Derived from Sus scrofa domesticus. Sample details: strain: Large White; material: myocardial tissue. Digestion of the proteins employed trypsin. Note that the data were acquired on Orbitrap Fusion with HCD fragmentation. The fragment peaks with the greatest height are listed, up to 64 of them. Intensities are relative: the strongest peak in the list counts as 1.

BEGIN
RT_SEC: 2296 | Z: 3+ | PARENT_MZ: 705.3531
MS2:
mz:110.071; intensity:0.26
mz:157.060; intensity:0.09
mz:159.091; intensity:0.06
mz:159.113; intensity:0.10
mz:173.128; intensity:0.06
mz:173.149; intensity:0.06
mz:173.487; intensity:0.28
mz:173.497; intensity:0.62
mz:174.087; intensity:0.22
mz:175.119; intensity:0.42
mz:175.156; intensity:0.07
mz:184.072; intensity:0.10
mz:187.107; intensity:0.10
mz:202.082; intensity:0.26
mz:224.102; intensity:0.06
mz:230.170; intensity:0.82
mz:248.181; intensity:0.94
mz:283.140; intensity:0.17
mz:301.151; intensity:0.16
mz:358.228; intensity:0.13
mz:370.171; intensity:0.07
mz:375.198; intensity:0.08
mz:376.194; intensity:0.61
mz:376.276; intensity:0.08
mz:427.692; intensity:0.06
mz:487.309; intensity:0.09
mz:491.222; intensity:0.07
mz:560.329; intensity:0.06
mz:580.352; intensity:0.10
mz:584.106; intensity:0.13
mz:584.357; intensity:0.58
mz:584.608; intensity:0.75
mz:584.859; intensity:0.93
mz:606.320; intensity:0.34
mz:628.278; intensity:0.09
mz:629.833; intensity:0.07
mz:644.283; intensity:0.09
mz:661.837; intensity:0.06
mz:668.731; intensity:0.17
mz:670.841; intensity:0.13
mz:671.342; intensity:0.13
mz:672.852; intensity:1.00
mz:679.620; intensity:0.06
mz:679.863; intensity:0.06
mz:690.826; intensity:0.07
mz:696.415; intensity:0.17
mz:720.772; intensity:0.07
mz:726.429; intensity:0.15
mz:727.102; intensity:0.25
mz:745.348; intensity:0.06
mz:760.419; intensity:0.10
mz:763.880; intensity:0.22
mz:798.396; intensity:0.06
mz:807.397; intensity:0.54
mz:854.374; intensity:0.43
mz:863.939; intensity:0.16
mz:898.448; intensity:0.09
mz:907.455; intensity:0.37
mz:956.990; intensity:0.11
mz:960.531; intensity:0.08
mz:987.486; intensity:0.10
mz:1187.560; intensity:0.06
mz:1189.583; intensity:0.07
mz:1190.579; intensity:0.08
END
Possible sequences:
#1 NSVSLSWEK(+229.16)PEHDGGSR: near certain
PTMs: a TMT 6/10/11-plex tag on K9; Molecular formula: C87[13C]4H141N26[15N]O31; Precursor mass error: -0.8 ppm; Share of listed intensity explained: 48%; Bonds covered: 13 of 16; Precursor neutral mass: 2113.037 Da; Order not shown by the fragments: N1-S2, P10-E11, G15-S16
Peak identities:
110.071  imm. H
159.091  imm. W
174.087  a2
175.119  y1
184.072  b2-H2O
202.082  b2
230.170  tag ion
283.140  b3-H2O
301.151  b3
370.171  b4-H2O
376.194  y4
427.692  y8^2
491.222  y5
584.357  int. EK(+229.16)P
606.320  y9^2
628.278  y6
661.837  y10-H2O^2
670.841  y10^2
671.342  y10^2 13C
760.419  int. SWEK(+229.16)
763.880  y11^2
798.396  y12-H2O^2
807.397  y12^2
854.374  y8
863.939  y13^2
898.448  b14^2
907.455  y14^2
956.990  y15^2